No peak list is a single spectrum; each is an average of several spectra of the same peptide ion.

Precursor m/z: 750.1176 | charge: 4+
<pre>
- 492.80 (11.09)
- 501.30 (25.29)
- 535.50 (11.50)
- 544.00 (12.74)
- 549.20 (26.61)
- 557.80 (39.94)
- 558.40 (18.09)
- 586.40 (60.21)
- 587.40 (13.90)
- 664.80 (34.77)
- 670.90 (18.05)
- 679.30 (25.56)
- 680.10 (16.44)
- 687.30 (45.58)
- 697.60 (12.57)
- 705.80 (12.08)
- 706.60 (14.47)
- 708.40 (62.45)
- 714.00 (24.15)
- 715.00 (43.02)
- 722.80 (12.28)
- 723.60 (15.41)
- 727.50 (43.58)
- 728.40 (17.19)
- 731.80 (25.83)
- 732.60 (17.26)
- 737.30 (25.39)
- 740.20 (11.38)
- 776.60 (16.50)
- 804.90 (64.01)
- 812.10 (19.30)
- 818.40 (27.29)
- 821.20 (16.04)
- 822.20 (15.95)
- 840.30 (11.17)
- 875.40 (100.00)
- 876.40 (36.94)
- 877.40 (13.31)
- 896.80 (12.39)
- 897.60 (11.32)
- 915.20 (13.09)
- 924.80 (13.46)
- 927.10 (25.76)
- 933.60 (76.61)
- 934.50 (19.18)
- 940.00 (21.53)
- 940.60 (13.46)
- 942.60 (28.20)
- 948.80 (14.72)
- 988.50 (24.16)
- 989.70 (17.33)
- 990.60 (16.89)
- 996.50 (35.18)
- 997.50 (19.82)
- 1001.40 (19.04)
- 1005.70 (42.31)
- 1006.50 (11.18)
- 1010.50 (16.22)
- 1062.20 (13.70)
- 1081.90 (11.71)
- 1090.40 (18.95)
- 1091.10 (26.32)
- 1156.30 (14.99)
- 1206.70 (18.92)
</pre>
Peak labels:
y6	586.40
y7 +T	687.30
y8 +M	818.40
y9 +G	875.40
y10 +L	988.50
y18^2+	942.60
b9	1001.40
b9^2+	501.30
b10^2+ +I	557.80
b12^2+ +NE	679.30
b13^2+ +A	715.00
b18^2+	1005.70
b19^2+ +L	1062.20
b21^2+ +GM	1156.30
b22^2+ +T	1206.70
b18-H2O^2+	996.50
y6 iso1	587.40
y9 iso1	876.40
Leading candidate: GVFHGIENFINEASYMSILGMTPGLGDK [0.90]
Modifications: none | Chemical formula: C134H205N33O41S2 | Intensity explained: 39% | Source protein: Glutamate dehydrogenase 1, mitochondrial (Glud1, P10860) | Location: 275-302 | Protein's organism: Rattus norvegicus | Residues the ladder does not order: G1-F9, N11-E12, S14-I18, P23-K28

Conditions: Biological source: Rattus norvegicus. Note that fragmentation was by CID. The fragment scans are low resolution (about ±0.5 m/z).